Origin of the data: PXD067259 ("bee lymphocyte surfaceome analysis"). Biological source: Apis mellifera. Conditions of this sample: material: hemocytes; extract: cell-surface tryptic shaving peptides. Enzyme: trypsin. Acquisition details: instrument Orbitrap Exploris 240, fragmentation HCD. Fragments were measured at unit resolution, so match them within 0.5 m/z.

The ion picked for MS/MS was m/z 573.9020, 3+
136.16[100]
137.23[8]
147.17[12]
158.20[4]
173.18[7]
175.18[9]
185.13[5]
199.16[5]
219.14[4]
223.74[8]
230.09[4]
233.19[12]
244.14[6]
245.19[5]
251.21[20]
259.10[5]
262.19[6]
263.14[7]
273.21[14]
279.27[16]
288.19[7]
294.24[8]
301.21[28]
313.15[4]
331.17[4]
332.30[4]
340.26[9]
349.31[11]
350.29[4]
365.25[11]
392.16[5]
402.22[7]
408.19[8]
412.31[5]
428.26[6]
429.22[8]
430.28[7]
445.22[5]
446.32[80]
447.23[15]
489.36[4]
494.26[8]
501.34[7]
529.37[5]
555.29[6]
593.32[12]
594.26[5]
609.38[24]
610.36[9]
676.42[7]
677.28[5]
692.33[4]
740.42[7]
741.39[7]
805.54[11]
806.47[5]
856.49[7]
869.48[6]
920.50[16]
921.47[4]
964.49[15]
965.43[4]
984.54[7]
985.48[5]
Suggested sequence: HYTSTSGDDM(ox)YPSSR
Reliability: near certain
Not ruled out: none found
Calculated monoisotopic mass: 1718.6842 Da | Precursor error: -0.0 ppm | Bond coverage: 9 of 14 | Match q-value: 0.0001 | Protein: KH domain-containing, RNA-binding, signal transduction-associated protein 2 isoform X1 (408710, A0A7M7R558) | Taxon: Apis mellifera | Precursor neutral mass: 1718.684 Da | Order not shown by the fragments: H1-Y2, T5-D9
Assignments: [(175.18, "y1"), (262.19, "y2"), (349.31, "y3"), (446.32, "y4"), (223.74, "y4^2+"), (609.38, "y5"), (301.21, "b2"), (402.22, "b3"), (489.36, "b4"), (964.49, "b9"), (158.20, "y1-17"), (428.26, "y4-18"), (273.21, "a2"), (136.16, "immonium Y"), (447.23, "y4 13C"), (610.36, "y5 13C"), (965.43, "b9 13C")]